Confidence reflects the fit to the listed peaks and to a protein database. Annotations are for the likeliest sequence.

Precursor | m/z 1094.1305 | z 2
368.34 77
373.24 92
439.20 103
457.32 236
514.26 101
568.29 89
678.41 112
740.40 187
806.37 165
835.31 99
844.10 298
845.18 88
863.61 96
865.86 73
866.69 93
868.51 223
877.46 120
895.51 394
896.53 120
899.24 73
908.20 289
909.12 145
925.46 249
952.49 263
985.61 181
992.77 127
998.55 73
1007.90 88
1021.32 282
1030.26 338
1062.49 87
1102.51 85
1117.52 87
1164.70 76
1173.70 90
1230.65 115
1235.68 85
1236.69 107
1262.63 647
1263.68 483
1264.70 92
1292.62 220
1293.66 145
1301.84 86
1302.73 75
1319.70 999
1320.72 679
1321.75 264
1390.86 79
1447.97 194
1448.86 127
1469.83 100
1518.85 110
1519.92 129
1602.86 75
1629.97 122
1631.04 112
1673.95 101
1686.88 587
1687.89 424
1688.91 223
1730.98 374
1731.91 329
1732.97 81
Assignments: [(457.32, "y5"), (895.51, "y10"), (1319.70, "y14"), (1447.97, "y15"), (1518.85, "y16"), (1686.88, "y18"), (844.10, "y18^2"), (908.20, "y19^2"), (373.24, "b4"), (740.40, "b8"), (868.51, "b9"), (1292.62, "b13"), (1602.86, "b17"), (1730.98, "b18"), (865.86, "b18^2"), (985.61, "b21^2"), (1021.32, "b22^2"), (439.20, "y5-H2O"), (568.29, "y6-NH3"), (877.46, "y10-H2O"), (896.53, "y10 M+1"), (1293.66, "b13 M+1"), (1320.72, "y14 M+1"), (1448.86, "y15 M+1"), (1519.92, "y16 M+1"), (1687.89, "y18 M+1"), (1731.91, "b18 M+1")]
Possible identities:
1. TAAEKPAAKPAAK[+57.0215]PAAAKPAAAK, probability 40%
2. TAAEKPAAK[+57.0215]PAAKPAAAKPAAAK, probability 15%
Positional isomers that this scan does not fully resolve.
Neutral mass: 2186.246 Da

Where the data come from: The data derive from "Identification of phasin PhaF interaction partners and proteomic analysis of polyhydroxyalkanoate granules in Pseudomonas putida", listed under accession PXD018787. The sample is from Pseudomonas putida KT2440. Recorded for this sample: strain: KT2440; material: soluble cell lysate, Ni-Sepharose eluate; treatment: His6-PhaF bait pull-down; medium: M63 nitrogen-limited minimal medium with 15 mM sodium octanoate; time: 24 hours; extract: Ni-Sepharose affinity elution. Digestion was done with trypsin. How were the spectra acquired? On LTQ Orbitrap Velos, using CID. The fragment scans are low resolution (about ±0.5 m/z).